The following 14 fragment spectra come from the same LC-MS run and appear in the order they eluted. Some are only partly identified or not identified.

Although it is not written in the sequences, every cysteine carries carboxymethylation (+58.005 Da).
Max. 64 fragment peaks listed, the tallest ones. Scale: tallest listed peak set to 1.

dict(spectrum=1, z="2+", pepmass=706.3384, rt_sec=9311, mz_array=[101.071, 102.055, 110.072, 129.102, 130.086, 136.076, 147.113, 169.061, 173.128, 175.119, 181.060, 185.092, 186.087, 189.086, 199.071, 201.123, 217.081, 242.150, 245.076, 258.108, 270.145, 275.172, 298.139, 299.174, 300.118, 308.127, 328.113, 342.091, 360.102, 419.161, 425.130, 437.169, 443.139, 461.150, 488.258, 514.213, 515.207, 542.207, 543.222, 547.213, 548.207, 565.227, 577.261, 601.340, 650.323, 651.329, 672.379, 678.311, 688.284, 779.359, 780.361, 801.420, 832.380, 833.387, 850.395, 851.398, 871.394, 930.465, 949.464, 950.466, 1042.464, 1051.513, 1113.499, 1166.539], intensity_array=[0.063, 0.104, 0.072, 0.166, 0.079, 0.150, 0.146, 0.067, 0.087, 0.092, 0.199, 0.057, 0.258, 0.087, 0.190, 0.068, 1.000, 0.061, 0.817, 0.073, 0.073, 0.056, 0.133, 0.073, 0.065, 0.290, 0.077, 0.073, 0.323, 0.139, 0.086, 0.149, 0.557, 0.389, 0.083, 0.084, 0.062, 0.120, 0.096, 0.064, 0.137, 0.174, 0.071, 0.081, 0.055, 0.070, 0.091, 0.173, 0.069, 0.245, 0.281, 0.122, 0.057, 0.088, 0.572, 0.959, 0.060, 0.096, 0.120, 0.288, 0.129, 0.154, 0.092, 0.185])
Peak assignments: {"175.12": "y1", "871.39": "y7", "1042.46": "y9", "1113.50": "y10", "186.09": "b2", "299.17": "b3", "169.06": "b2-NH3", "101.07": "Q immonium", "102.06": "E immonium", "136.08": "Y immonium"}
Match: GQLAGNSSVEMYR (confidence 0.65)

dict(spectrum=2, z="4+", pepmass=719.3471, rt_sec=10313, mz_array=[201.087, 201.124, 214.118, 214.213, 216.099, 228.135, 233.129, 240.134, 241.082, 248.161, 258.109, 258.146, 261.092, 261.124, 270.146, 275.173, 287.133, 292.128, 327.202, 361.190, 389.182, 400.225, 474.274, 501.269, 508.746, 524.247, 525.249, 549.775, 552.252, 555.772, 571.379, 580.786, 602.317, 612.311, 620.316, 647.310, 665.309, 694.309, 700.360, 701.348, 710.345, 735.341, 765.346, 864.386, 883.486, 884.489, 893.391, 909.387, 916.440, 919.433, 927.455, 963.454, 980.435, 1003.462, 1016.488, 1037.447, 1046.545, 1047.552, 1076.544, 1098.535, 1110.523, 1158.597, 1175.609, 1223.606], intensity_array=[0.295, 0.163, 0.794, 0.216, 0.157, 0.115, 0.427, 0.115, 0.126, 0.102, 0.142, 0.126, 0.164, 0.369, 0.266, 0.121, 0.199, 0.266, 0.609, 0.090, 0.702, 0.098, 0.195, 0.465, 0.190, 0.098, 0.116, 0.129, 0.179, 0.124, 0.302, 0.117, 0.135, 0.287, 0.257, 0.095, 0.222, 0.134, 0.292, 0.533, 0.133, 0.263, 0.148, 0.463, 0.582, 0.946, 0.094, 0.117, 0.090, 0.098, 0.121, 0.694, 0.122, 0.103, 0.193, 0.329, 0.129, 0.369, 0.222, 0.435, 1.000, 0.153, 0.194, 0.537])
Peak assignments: {"700.36": "y6", "1098.54": "y10", "549.78": "y10^2", "647.31": "y25^4", "270.15": "b3-H2O", "963.45": "b20-H2O^2"}
Match: SSLPPTVN(+0.98)GYHASGTPAHPAETAHMSVR with an M+1 precursor (confidence 0.50)

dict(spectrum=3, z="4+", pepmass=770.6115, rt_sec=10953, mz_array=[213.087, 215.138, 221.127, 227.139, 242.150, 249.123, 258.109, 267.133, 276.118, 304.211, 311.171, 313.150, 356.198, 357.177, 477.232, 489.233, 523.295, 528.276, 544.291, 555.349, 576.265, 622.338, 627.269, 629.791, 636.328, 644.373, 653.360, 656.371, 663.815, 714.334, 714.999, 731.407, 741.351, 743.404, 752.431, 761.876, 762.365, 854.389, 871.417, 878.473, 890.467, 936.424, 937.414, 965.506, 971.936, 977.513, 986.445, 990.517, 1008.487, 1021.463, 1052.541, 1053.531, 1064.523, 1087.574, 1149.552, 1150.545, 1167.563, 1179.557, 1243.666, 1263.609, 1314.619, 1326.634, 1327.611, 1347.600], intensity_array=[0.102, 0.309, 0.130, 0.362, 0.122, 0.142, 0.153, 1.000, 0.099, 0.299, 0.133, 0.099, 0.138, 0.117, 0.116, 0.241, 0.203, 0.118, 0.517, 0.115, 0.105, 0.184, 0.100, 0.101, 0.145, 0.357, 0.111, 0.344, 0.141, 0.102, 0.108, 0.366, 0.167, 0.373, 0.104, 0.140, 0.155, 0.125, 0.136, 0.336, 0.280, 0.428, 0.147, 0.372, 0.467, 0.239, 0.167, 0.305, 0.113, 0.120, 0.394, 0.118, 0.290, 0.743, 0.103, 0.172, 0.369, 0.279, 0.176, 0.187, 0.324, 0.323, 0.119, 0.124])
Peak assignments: {"990.52": "y10", "1087.57": "y11", "544.29": "y11^2", "854.39": "b8", "1347.60": "b13", "629.79": "b12-H2O^2"}
Match: RVMHASGDASYTAGDGGDATAPPTFPGASSVK with an M+1 precursor (confidence 0.60)

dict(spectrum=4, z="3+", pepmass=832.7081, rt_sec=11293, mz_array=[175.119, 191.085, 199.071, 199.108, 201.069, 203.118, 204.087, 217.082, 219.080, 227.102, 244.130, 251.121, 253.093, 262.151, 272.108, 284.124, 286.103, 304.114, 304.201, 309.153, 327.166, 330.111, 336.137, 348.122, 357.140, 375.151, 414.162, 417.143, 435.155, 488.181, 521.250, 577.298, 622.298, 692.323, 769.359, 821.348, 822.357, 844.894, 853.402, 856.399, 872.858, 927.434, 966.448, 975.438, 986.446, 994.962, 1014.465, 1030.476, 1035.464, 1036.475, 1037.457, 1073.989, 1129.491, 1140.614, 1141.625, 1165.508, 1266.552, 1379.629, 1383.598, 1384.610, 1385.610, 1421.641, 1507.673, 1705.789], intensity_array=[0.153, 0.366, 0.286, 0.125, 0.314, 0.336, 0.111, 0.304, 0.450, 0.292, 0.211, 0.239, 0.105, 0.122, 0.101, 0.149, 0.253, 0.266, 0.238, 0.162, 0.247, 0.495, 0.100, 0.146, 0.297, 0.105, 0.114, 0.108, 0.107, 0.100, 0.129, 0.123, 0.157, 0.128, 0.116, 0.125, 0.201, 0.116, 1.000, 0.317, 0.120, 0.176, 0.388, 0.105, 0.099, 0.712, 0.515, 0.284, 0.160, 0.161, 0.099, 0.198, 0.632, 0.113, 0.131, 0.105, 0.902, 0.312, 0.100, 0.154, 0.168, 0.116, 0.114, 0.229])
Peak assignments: {"175.12": "y1", "262.15": "y2", "521.25": "y4", "622.30": "y5", "769.36": "y6", "856.40": "y7", "927.43": "y8", "1014.47": "y9", "1129.49": "y10", "1266.55": "y11", "1379.63": "y12", "1705.79": "y15", "853.40": "y15^2", "966.45": "y17^2", "994.96": "y18^2", "1030.48": "y19^2", "1073.99": "y20^2", "219.08": "b2", "348.12": "b3", "435.16": "b4", "844.89": "y15-NH3^2", "986.45": "y18-NH3^2", "201.07": "b2-H2O", "330.11": "b3-H2O", "417.14": "b4-H2O", "488.18": "b5-H2O", "191.09": "a2", "199.07": "internal SE-H2O", "199.11": "internal PT", "217.08": "internal SE", "227.10": "internal PE", "253.09": "internal HD", "284.12": "internal GPE", "286.10": "internal SES-H2O", "304.11": "internal SES", "309.15": "internal PTQ-H2O", "327.17": "internal PTQ", "375.15": "internal SESA"}
Match: MSESAGPEPTQLHDSASFTQMSR with an M+2 precursor (confidence 0.99)
Elemental formula: C102H160N30O39S2
Monoisotopic mass: 2493.0900 Da
Bond coverage: 17 of 22
Taxon: Callithrix jacchus
Residues whose order the peaks leave open: M1-S2, P7-E8, P9-Q11, Q20-M21

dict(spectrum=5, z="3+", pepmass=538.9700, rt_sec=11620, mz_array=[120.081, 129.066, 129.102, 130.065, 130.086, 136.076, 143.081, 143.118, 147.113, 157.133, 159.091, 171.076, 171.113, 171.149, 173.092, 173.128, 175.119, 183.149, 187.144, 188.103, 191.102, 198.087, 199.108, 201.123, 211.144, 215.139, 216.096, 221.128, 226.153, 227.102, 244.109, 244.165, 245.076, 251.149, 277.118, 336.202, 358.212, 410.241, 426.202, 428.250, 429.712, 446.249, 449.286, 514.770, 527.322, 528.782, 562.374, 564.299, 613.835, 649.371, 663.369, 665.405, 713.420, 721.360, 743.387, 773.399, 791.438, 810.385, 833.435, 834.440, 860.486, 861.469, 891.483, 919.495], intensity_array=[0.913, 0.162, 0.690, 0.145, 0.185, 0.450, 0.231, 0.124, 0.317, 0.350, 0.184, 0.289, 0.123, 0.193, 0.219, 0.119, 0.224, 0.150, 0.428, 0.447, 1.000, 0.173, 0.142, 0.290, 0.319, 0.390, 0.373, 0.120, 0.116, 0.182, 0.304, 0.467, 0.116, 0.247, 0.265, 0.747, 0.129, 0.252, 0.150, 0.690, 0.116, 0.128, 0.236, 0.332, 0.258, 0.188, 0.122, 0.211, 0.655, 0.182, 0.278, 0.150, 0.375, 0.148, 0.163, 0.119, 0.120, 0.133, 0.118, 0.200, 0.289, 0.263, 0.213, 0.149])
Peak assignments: {"191.10": "y2", "336.20": "b3", "449.29": "b4", "562.37": "b5", "791.44": "b7", "919.50": "b8", "528.78": "b9^2", "613.84": "b11^2", "663.37": "b12^2", "173.09": "y2-H2O", "428.25": "y5-H2O", "171.15": "a2"}
Match: VVHLLNDQHLGVVTA (confidence 0.99)
Elemental formula: C72H119N21O21
Monoisotopic mass: 1613.8889 Da
Bond coverage: 9 of 14
Residues whose order the peaks leave open: V1-H3, N6-D7, L10-G11, T14-A15

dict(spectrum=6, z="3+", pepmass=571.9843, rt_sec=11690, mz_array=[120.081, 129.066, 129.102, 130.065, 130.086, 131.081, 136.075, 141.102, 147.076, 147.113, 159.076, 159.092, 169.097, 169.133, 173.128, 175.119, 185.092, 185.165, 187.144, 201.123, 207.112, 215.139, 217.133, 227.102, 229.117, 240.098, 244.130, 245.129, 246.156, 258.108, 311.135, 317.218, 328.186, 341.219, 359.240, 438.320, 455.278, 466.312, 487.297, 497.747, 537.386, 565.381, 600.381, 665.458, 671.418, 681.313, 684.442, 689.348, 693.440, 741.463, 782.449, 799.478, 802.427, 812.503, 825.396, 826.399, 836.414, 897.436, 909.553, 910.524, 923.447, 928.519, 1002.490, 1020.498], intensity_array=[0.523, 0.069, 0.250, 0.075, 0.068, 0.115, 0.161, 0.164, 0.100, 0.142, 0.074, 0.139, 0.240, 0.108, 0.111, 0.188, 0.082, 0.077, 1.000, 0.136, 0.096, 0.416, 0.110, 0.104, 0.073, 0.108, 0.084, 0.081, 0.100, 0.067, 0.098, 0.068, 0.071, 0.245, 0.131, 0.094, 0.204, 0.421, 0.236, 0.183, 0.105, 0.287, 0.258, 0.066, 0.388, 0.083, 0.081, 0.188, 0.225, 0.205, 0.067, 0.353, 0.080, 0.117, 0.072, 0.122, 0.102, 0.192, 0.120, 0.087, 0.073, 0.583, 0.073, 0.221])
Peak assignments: {"147.11": "y1", "317.22": "y3", "689.35": "y7", "836.41": "y8", "923.45": "y9", "1020.50": "y10", "466.31": "b4", "565.38": "b5", "693.44": "b6", "129.10": "y1-H2O", "130.09": "y1-NH3", "1002.49": "y10-H2O", "120.08": "b2-NH3^2", "438.32": "a4", "537.39": "a5", "240.10": "internal GAE-H2O", "258.11": "internal GAE", "341.22": "internal IVQ"}
Match: RVPIVQPSFGAEDLGK with an M+1 precursor (confidence 0.99)
Elemental formula: C77H125N21O23
Monoisotopic mass: 1711.9257 Da
Bond coverage: 8 of 15
Taxon: Callithrix jacchus
Residues whose order the peaks leave open: R1-I4, G10-D13, L14-G15

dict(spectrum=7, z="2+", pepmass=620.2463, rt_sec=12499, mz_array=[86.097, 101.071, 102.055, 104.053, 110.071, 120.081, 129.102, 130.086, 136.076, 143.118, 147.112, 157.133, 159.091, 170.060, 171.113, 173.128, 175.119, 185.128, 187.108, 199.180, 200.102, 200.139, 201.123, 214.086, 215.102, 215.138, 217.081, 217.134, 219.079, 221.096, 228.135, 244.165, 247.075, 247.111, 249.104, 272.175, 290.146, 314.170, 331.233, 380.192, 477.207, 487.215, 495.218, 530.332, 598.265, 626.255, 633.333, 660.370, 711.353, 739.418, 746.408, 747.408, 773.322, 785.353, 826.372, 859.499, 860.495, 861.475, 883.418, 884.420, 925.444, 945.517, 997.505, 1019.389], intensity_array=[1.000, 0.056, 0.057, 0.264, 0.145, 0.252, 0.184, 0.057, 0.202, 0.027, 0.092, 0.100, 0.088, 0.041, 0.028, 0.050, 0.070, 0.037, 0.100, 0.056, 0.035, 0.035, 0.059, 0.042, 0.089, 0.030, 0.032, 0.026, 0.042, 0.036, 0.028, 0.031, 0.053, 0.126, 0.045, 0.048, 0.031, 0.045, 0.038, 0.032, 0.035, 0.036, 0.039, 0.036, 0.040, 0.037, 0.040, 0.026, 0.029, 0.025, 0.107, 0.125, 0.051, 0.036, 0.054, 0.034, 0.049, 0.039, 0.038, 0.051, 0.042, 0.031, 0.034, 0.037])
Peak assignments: {"221.10": "y2", "380.19": "b3", "495.22": "b4", "626.26": "b5", "773.32": "b6", "1019.39": "b8", "477.21": "b4-H2O", "102.06": "a1", "215.14": "a2", "598.27": "a5", "219.08": "internal DM-CO", "247.08": "internal DM", "86.10": "L/I immonium", "104.05": "M immonium", "110.07": "H immonium", "120.08": "F immonium"}
Match: ELHDMFMDMA (confidence 0.55)

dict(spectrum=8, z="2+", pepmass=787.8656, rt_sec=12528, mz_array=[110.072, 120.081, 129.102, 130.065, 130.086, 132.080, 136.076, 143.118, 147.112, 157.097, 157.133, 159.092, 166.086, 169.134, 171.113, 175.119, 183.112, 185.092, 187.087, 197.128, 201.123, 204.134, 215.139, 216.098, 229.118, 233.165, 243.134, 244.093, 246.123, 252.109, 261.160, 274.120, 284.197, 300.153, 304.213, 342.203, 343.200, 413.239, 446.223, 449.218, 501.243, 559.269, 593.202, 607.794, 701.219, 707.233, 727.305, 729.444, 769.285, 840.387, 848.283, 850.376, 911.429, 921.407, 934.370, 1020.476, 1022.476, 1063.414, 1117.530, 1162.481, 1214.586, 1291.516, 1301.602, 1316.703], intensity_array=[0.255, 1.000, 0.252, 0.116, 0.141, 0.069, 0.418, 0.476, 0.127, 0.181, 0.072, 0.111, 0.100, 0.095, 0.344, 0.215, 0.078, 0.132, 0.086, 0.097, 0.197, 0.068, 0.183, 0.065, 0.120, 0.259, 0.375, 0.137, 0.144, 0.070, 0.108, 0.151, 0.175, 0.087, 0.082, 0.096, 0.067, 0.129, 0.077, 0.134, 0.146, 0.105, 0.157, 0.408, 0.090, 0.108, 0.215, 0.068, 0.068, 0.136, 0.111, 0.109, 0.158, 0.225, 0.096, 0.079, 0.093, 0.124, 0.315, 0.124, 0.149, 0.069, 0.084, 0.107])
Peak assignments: {"175.12": "y1", "501.24": "y3", "850.38": "y6", "921.41": "y7", "1020.48": "y8", "1117.53": "y9", "559.27": "y9^2", "1214.59": "y10", "607.79": "y10^2", "1301.60": "y11", "274.12": "b2", "246.12": "a2", "120.08": "F immonium", "136.08": "Y immonium", "159.09": "W immonium"}
Match: SWSPPVASFDYYR (confidence 0.99)
Elemental formula: C75H99N17O21
Monoisotopic mass: 1573.7201 Da
Bond coverage: 8 of 12
Taxon: Callithrix jacchus
Residues whose order the peaks leave open: S1-W2, S8-D10

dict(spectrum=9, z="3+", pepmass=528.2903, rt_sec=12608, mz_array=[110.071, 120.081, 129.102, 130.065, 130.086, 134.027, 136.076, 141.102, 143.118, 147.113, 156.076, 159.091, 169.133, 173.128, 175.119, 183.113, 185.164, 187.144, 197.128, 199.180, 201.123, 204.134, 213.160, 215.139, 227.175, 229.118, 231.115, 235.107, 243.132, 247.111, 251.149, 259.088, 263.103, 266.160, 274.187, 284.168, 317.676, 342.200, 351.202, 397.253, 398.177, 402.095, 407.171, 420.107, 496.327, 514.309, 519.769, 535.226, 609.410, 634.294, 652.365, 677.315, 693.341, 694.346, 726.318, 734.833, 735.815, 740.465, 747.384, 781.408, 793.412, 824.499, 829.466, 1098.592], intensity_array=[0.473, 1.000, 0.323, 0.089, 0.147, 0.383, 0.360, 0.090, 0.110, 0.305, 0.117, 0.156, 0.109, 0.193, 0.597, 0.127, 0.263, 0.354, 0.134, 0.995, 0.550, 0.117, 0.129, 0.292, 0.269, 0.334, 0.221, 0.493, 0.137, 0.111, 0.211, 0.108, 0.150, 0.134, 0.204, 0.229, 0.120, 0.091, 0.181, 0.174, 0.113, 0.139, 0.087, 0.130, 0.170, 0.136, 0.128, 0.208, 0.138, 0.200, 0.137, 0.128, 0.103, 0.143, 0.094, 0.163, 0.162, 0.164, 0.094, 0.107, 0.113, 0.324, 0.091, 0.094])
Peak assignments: {"147.11": "y1", "284.17": "y2", "397.25": "y3", "496.33": "y4", "609.41": "y5", "824.50": "y7", "1098.59": "y9", "227.18": "b2", "129.10": "y1-H2O", "130.09": "y1-NH3", "266.16": "y2-H2O", "199.18": "a2", "402.10": "internal EEC-H2O", "420.11": "internal EEC", "110.07": "H immonium"}
Match: LIEECISQIVLHK (confidence 0.90)
Elemental formula: C70H119N17O22S
Monoisotopic mass: 1581.8436 Da
Bond coverage: 8 of 12
Residues whose order the peaks leave open: C5-I6, S7-Q8

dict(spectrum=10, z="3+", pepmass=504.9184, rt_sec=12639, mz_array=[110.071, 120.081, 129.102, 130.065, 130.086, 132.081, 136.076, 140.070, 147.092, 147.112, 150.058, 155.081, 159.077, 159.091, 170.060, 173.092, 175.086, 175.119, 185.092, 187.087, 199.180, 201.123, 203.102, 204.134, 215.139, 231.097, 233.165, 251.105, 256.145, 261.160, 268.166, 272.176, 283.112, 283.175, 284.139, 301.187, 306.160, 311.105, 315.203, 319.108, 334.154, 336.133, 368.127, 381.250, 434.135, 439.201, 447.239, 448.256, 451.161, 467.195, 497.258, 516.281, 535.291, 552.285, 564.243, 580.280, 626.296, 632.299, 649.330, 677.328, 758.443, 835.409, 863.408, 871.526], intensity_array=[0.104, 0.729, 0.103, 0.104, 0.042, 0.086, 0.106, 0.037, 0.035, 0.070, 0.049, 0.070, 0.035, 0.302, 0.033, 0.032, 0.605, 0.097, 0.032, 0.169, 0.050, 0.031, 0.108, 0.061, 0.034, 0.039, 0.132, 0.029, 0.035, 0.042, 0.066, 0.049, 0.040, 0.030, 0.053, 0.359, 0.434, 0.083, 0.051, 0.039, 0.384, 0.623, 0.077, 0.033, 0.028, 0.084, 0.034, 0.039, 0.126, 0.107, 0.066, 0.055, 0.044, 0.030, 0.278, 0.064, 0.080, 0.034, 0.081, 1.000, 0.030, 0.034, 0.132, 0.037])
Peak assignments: {"147.11": "y1", "204.13": "y2", "301.19": "y3", "448.26": "y4", "535.29": "y5", "649.33": "y6", "835.41": "y7", "311.11": "b2", "368.13": "b3", "467.20": "b4", "580.28": "b5", "677.33": "b6", "863.41": "b7", "129.10": "y1-H2O", "130.09": "y1-NH3", "283.18": "y3-H2O", "632.30": "y6-NH3", "516.28": "b5-CH4SO", "283.11": "a2", "439.20": "a4", "552.29": "a5", "155.08": "internal PG", "256.15": "internal PW-CO", "284.14": "internal PW", "120.08": "F immonium", "136.08": "Y immonium", "159.09": "W immonium"}
Match: M(+15.99)YGVLPWNSFPGK with an M+1 precursor (confidence 0.99)
Elemental formula: C72H102N16O18S
Monoisotopic mass: 1510.7279 Da
Bond coverage: 11 of 12
Taxon: Callithrix jacchus
Residues whose order the peaks leave open: M1-Y2

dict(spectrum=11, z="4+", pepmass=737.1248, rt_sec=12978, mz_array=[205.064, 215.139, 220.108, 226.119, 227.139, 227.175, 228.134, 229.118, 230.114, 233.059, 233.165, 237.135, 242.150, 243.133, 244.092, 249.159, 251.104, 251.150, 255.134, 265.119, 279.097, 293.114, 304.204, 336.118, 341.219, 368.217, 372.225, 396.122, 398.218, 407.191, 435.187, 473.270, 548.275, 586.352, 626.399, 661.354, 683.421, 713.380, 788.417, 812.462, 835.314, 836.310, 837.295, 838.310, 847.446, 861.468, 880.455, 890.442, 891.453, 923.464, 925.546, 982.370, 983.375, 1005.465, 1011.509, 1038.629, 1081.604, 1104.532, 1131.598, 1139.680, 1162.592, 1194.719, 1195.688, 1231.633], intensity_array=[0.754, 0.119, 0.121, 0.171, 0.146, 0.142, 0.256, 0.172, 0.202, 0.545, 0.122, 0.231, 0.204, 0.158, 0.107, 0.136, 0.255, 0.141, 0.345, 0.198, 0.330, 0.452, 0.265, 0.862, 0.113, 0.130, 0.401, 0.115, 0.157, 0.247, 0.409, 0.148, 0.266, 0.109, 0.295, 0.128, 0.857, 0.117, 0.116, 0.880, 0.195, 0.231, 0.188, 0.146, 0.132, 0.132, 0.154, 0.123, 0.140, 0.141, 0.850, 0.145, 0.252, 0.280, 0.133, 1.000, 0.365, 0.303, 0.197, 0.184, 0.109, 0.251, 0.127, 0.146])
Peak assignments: {"372.23": "y3", "473.27": "y4", "237.14": "y4^2", "586.35": "y5", "1081.60": "y10", "861.47": "y15^2", "925.55": "y16^2", "233.06": "b2", "396.12": "b3", "228.13": "y4-H2O^2", "341.22": "y6-H2O^2", "835.31": "b7-H2O", "836.31": "b7-NH3", "205.06": "a2", "244.09": "internal AN(+0.98)G"}
Match: CAYEVTQAN(+0.98)GKWEVLIGSTHILTPQK (confidence 0.65) / CAYEVTQ(+0.98)ANGKWEVLIGSTHILTPQK (confidence 0.15) / CAYEVTQANGKWEVLIGSTHILTPQK with an M+1 precursor (confidence 0.05)
Taxon: Mus musculus

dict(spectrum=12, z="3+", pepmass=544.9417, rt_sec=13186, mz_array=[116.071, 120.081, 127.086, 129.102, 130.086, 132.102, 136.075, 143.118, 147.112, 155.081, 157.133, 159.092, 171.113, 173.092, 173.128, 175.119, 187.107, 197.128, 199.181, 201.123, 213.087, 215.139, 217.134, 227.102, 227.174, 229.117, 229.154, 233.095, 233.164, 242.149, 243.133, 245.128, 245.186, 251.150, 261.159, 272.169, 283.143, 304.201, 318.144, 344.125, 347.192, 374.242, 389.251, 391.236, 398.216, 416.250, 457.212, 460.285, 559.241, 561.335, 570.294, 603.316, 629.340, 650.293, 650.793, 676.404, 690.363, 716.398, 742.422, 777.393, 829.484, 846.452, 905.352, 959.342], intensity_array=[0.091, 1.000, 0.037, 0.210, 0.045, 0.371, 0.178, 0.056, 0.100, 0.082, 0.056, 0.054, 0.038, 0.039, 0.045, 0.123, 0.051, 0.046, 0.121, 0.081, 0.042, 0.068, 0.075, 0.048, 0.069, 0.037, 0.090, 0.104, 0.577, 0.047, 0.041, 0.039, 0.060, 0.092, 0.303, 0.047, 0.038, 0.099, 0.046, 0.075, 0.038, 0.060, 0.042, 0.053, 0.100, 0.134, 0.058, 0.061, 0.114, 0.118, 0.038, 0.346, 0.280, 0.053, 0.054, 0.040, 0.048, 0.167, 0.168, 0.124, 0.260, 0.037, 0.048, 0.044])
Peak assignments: {"132.10": "y1", "245.19": "y2", "559.24": "b8^2", "227.17": "y2-H2O", "650.29": "b10-H2O^2", "650.79": "b10-NH3^2", "120.08": "F immonium", "159.09": "W immonium"}
Match: KWIHCFEDVTAII (confidence 0.55)

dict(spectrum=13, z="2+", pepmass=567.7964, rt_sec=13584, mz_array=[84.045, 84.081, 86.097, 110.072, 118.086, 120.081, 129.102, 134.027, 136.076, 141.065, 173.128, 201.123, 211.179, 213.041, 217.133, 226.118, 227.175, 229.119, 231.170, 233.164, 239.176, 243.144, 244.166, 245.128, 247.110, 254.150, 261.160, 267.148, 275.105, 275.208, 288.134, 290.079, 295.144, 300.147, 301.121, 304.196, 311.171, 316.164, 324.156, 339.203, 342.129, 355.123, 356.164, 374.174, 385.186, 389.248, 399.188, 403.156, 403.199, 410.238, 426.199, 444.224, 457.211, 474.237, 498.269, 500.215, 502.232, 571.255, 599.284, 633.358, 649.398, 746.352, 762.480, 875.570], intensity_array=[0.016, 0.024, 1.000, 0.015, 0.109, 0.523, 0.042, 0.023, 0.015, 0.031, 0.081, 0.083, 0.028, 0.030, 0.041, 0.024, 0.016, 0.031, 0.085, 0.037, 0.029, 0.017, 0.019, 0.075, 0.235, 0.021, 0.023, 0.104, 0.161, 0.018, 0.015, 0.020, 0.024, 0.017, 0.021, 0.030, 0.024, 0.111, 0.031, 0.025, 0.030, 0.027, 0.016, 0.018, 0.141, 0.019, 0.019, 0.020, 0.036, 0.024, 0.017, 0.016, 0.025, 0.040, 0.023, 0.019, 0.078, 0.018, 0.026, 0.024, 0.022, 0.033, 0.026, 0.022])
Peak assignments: {"118.09": "y1", "231.17": "y2", "633.36": "y6", "275.11": "b2", "374.17": "b3", "502.23": "b5", "599.28": "b6", "746.35": "b7", "356.16": "b3-H2O", "134.03": "a1", "247.11": "a2", "474.24": "a5", "173.13": "internal SL-CO", "201.12": "internal SL", "217.13": "internal PF-CO", "226.12": "internal GAP", "245.13": "internal PF", "316.16": "internal APF", "403.20": "internal PFAS", "86.10": "L/I immonium", "120.08": "F immonium"}
Match: CLVGAPFASLV (confidence 0.99)
Elemental formula: C52H83N11O15S
Monoisotopic mass: 1133.5791 Da
Bond coverage: 7 of 10
Residues whose order the peaks leave open: C1-L2, G4-A5, A8-S9

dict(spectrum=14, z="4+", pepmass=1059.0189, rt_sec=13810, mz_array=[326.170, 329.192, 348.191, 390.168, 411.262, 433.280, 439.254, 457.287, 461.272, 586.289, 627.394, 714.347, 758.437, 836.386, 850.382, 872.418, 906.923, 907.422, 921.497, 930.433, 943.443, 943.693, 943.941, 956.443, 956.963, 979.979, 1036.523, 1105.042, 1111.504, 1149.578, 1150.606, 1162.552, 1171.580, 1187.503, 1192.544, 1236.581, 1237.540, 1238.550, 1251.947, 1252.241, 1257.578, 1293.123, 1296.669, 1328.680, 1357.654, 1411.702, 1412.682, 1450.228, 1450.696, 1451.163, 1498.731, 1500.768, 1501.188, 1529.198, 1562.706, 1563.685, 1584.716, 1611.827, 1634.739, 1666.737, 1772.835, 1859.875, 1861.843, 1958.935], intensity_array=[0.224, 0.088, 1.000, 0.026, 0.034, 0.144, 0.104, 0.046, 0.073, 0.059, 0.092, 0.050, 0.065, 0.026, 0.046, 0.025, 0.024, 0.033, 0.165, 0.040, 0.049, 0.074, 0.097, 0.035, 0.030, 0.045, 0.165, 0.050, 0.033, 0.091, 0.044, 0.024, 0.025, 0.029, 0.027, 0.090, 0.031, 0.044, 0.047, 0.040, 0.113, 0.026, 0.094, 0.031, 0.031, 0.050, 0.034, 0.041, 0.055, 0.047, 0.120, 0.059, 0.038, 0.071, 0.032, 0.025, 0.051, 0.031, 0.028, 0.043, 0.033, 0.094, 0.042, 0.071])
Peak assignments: {"329.19": "y3", "457.29": "y4", "627.39": "y6", "758.44": "y7", "921.50": "y8", "1036.52": "y9", "1296.67": "y11", "1411.70": "y12", "1498.73": "y13", "1611.83": "y14", "1772.84": "y15", "1859.88": "y16", "930.43": "y16^2", "1958.94": "y17", "979.98": "y17^2", "1105.04": "y19^2", "1162.55": "y20^2", "1529.20": "y27^2", "1111.50": "y29^3", "1257.58": "y33^3", "348.19": "b3", "461.27": "b4", "1412.68": "y24-H2O^2", "1584.72": "y28-NH3^2", "433.28": "a4", "326.17": "internal PVE", "390.17": "internal EIM(+15.99)", "439.25": "internal IPVE", "586.29": "internal PVEIM(+15.99)", "714.35": "internal PVEIM(+15.99)Q"}
Match: IYAIPVEIM(+15.99)QGTGEELFDHIVSCISDFLDYMGIKGPR with an M+2 precursor (confidence 0.98)
Elemental formula: C190H292N44O59S3
Monoisotopic mass: 4230.0363 Da
Bond coverage: 19 of 36
Taxon: Callithrix jacchus
Residues whose order the peaks leave open: I1-A3, P5-I8, M9-Q10, G11-F17, H19-I20, F27-L28, G32-I33, G35-R37

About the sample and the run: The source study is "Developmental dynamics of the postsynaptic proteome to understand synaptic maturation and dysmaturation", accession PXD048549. The study's record names Callithrix jacchus and Mus musculus. Postsynaptic density purified by differential and sucrose gradient centrifugation; reduction, carboxymethylation, desalting, trypsin digestion; nano-LC C18 250 min gradient on Q Exactive HF-X, positive mode, top-10 data-dependent acquisition, label-free quantification. The sample: health: normal; time: adult; extract: postsynaptic density fraction. The sample was digested using trypsin. Setup: Q Exactive HF-X, HCD.